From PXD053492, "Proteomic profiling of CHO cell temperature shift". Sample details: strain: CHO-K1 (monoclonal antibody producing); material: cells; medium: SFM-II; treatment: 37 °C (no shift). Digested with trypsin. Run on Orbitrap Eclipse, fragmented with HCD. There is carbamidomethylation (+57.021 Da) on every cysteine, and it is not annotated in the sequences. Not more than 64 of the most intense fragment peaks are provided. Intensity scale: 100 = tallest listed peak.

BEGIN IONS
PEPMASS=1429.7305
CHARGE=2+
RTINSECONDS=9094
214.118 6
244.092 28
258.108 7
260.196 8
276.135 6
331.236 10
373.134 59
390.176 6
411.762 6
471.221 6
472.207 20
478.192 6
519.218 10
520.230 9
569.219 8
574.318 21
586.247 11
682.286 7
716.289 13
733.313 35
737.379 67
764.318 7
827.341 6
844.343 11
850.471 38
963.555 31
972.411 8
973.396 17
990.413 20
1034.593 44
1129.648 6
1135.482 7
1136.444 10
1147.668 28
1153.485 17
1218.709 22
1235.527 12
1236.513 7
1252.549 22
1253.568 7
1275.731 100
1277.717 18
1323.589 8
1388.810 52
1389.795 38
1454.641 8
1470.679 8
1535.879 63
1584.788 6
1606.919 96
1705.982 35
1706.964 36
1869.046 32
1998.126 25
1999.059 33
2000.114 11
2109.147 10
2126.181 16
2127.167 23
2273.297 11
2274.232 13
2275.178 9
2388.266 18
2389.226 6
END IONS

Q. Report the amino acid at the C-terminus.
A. The residue is lysine (K).

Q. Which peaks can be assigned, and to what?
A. y2 +LK 260.20, y3 +A 331.24, y5 +NE 574.32, y6 +Y 737.38, y7 +I 850.47, y8 +L 963.56, y9 +A 1034.59, y10 +L 1147.67, y11 +A 1218.71, y12 +G 1275.73, y13 +L 1388.81, y14 +F 1535.88, y15 +A 1606.92, y16 +V 1705.98, y17 +Y 1869.05, y18 +E 1998.13, y19 +Q 2126.18, b2 +DQ 244.09, b3 +E 373.13, b4 +V 472.21, b5 +N 586.25, b6 +F 733.31, b8 +QE 990.41, b9 +Y 1153.49, b10 +V 1252.55, b11 +A 1323.59, b12 +F 1470.68, y10-H2O 1129.65, y19-NH3 2109.15, b5-NH3 569.22, b6-NH3 716.29, b7-NH3 844.34, b8-H2O 972.41, b8-NH3 973.40, b9-H2O 1135.48, b9-NH3 1136.44, b10-NH3 1235.53, int VN 214.12, int QE 258.11, int FQ 276.14, int NFQ 390.18, int QEVN 471.22, int YNEA 478.19, int NFQE 519.22, y19+i 2127.17

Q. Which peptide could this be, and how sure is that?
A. DQEVNFQEYVAFLGALALIYNEALK
Chance of being right: 0.99

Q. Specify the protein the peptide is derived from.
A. Protein S100-A4 (H671_1g1493, A0A061IQJ9), residues 224 to 248; the same sequence is also encoded elsewhere (other genes: 1).

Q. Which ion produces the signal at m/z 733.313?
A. At m/z 733.313: b6, corresponding to the first 6 residues (DQEVNF), charge 1+.

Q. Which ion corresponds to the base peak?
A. Peak at m/z 1275.731, assigned y12: the last 12 residues (GALALIYNEALK), charge 1+.